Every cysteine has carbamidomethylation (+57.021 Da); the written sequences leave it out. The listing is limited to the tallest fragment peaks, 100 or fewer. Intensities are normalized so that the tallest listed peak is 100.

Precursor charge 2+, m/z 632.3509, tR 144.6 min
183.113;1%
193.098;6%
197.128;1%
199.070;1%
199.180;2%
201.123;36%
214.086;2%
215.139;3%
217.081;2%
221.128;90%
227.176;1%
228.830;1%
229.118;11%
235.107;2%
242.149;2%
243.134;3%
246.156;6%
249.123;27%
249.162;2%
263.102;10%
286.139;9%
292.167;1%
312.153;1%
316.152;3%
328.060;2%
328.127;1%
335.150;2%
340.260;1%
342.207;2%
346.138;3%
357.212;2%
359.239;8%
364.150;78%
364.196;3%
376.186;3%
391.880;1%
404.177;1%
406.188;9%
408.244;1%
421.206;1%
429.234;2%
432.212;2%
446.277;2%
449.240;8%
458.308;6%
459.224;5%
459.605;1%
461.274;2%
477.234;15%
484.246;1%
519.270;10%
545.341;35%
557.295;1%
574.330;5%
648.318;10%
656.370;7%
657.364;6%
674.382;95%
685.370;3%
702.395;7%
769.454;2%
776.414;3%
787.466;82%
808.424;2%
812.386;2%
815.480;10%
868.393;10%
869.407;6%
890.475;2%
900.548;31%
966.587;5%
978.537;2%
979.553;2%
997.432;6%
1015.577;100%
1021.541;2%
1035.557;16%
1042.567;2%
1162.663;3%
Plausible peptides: {"TFDLIESVLAR": "99%"}
PTMs: none
Calculated mass: 1262.6871 Da
Precursor mass error: +0.2 ppm
Matched intensity: 79%
Backbone bonds with an ion: 8 of 10
Source protein: Glomulin (GLMN, Q92990)
Position in protein: 564-574
Neutral mass: 1262.687 Da
Fragment assignments: 246.156 = y2 | 359.239 = y3 | 458.308 = y4 | 545.341 = y5 | 674.382 = y6 | 787.466 = y7 | 900.548 = y8 | 1015.577 = y9 | 249.123 = b2 | 364.150 = b3 | 477.234 = b4 | 656.370 = y6-H2O | 769.454 = y7-H2O | 346.138 = b3-H2O | 459.224 = b4-H2O | 221.128 = a2 | 449.240 = a4 | 199.070 = internal ES-H2O | 199.180 = internal LI-CO | 201.123 = internal DL-CO | 215.139 = internal IE-CO | 217.081 = internal ES | 227.176 = internal LI | 229.118 = internal DL | 235.107 = internal FD-CO | 243.134 = internal IE | 263.102 = internal FD | 316.152 = internal ESV | 376.186 = internal FDL | 429.234 = internal IESV

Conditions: Sample species: Homo sapiens. Conditions of this sample: run type: fraction series; material: cell lysate tryptic digest; method: 2D SCX-RP UHPLC-MS/MS, long gradients; fraction: SCX 20 mM salt step. Acquired with HCD fragmentation.